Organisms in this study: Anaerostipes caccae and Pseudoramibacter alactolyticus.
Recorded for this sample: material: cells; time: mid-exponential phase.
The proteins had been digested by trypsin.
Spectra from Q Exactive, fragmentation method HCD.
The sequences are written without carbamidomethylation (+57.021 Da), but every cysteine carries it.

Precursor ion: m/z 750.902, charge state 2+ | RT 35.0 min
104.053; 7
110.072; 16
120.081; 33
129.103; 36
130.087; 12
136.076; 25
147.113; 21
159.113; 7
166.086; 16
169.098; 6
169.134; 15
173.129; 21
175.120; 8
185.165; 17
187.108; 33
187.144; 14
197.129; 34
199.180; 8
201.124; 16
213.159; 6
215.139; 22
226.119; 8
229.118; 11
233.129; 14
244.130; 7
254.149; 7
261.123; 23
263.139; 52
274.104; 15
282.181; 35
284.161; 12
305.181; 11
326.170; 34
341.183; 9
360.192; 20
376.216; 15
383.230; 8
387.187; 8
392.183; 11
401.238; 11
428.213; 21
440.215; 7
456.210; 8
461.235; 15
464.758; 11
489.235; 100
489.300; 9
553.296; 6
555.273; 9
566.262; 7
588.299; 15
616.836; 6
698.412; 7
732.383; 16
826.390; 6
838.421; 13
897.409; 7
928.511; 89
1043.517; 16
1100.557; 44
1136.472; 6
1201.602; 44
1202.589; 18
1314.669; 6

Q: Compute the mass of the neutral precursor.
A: Evaluating 2 × (m/z − 1.00728) gives 1499.789 Da.

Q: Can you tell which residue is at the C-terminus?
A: K, lysine.

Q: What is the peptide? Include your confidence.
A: VSLTGDPVNEIASAK
Confidence: 99%

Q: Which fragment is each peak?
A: 129.103 = y1-H2O+; 130.087 = y1-NH3+; 147.113 = y1+; 159.113 = a2+; 169.098 = b2-H2O+; 187.108 = b2+; 201.124 = y2-NH3+; 274.104 = TGD internal; 282.181 = b3-H2O+; 305.181 = y3+; 376.216 = y4+; 383.230 = b4-H2O+; 387.187 = LTGD internal; 401.238 = b4+; 428.213 = NEIA internal; 440.215 = PVNE internal; 464.758 = y9++; 489.300 = y5+; 553.296 = PVNEI internal; 555.273 = b6-H2O+; 732.383 = y7+; 928.511 = y9+; 1043.517 = y10+; 1100.557 = y11+; 1201.602 = y12+; 1314.669 = y13+